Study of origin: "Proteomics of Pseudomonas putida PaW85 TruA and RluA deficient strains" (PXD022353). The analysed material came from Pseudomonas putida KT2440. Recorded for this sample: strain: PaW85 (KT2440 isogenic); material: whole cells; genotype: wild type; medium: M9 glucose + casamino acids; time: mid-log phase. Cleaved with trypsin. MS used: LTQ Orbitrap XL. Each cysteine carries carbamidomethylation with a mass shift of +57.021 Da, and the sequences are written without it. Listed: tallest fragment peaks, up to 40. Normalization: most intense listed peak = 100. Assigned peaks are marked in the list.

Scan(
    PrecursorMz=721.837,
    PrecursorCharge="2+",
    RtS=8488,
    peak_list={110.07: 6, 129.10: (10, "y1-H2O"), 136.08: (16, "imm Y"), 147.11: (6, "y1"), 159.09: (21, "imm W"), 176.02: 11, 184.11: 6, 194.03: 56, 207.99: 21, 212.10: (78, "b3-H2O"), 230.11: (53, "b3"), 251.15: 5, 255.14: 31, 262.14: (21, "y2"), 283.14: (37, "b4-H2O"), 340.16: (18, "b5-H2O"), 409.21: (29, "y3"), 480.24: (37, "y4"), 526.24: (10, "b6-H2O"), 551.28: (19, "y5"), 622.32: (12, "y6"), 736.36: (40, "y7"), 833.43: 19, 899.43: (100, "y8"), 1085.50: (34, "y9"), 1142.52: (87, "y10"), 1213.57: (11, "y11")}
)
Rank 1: AGTAGWYNAAAFDK (99%)
Calculated mass: 1441.6626 Da
Explained intensity: 81%
Cleavages seen: 11 of 13
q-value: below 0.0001
Precursor neutral mass: 1441.659 Da